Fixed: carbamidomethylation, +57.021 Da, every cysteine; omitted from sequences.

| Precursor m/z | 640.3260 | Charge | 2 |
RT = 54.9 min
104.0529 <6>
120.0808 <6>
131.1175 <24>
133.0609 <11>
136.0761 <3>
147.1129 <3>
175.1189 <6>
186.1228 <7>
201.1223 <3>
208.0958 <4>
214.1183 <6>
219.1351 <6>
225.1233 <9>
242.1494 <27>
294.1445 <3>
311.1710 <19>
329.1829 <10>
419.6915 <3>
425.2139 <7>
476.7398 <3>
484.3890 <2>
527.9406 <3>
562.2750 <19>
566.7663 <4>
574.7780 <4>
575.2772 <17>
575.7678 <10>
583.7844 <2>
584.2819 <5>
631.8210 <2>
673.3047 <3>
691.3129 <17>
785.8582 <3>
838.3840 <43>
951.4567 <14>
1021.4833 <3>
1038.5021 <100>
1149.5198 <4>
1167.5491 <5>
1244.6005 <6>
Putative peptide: IQSIFEHSYR (confidence 0.99)
Monoisotopic mass: 1278.6357 Da
Mass error: +1.4 ppm
Share of listed intensity explained: 74%
Bonds covered: 8 of 9
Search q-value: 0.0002
Source protein: Male fertility factor kl5 (kl-5, Q5LJN5)
Protein positions: 269-278
Neutral mass: 1278.637 Da
Order not fixed by the main ion series: S8-Y9
Interpreted peaks:
y8: 1038.5021
y6: 838.3840
b2: 242.1494
b3-18: 311.1710
y4: 562.2750
y9-17^2: 575.2772
y5: 691.3129
y7: 951.4567
b3: 329.1829
b2-17: 225.1233
y3: 425.2139
y1: 175.1189
immonium F: 120.0808
y9-18^2: 574.7780
y9-17: 1149.5198
int. SI: 201.1223
y8-17: 1021.4833
immonium Y: 136.0761
y5-18: 673.3047
y6^2: 419.6915
precursor-17^2: 631.8210
y9^2: 583.7844

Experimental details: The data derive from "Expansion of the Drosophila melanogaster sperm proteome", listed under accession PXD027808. The sample was sourced from Drosophila melanogaster. Sample conditions: strain: w1118; material: sperm from seminal vesicles; time: 7 days old; medium: cornmeal medium. Protein cleavage by trypsin. Tandem mass spectra were obtained on Q Exactive.